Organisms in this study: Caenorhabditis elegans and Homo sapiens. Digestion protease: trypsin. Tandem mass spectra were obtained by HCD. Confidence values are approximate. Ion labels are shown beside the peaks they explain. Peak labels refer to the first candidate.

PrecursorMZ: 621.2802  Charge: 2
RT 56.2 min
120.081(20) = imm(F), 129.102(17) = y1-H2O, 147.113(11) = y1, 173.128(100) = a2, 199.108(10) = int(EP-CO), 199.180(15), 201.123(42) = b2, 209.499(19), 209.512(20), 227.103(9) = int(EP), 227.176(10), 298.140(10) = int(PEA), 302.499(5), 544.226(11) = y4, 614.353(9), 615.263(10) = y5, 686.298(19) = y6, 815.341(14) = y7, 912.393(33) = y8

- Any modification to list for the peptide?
  Yes, the peptide is modified: methylthio (MMTS) blocking on C8.

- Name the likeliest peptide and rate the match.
  SLEPEAAC(mmts)TFK, 0.99